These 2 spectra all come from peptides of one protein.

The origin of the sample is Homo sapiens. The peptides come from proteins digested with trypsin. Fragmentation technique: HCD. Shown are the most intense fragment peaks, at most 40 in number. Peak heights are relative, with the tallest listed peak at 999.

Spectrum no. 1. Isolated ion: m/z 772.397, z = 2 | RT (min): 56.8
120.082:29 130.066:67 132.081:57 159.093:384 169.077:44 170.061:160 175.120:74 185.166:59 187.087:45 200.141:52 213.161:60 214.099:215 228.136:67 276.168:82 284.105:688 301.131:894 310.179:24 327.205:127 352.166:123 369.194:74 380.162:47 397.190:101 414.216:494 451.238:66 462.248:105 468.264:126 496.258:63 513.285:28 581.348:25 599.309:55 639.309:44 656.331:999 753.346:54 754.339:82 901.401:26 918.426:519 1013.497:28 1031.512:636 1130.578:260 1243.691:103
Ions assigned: 175.120 (y1), 276.168 (y2), 462.248 (y3), 599.309 (y4), 656.331 (y5), 918.426 (y7), 1031.512 (y8), 1130.578 (y9), 301.131 (b2), 414.216 (b3), 513.285 (b4), 639.309 (y5-NH3), 753.346 (y6-H2O), 901.401 (y7-NH3), 1013.497 (y8-H2O), 284.105 (b2-NH3), 397.190 (b3-NH3), 496.258 (b4-NH3), 185.166 (internal LV-CO), 200.141 (internal NL-CO), 213.161 (internal LV), 228.136 (internal NL), 327.205 (internal NLV), 120.082 (imm F), 159.093 (imm W)
Peptide candidates: {"WNLVLFN[Deamidated]GHWTR": 0.99}

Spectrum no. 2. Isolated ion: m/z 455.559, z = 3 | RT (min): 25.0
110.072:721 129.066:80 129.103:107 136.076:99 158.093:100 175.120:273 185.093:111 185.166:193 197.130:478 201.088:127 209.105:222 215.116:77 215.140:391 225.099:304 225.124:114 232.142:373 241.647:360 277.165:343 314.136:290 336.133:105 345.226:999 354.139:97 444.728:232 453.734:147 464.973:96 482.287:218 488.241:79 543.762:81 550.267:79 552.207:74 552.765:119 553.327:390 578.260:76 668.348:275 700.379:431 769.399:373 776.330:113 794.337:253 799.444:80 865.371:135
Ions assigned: 175.120 (y1), 232.142 (y2), 345.226 (y3), 482.287 (y4), 241.647 (y4++), 553.327 (y5), 277.165 (y5++), 668.348 (y6), 769.399 (y7), 453.734 (y8++), 158.093 (y1-NH3), 215.116 (y2-NH3), 444.728 (y8-H2O++), 488.241 (y9-H2O++), 552.765 (y10-H2O++), 225.124 (b2-H2O), 578.260 (b5-H2O), 794.337 (b7-H2O), 865.371 (b8-H2O), 215.140 (a2), 209.105 (internal AH), 225.099 (internal SH), 110.072 (imm H)
Peptide candidates: {"ELESHTDAHLGR": 0.99}

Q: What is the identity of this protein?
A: Calpain-8 (CAPN8, A6NHC0).

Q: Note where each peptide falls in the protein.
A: WNLVLFNGHWTR (356-367), ELESHTDAHLGR (441-452).

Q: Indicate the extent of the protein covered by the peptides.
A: 24 of 703 amino acid residues (3%).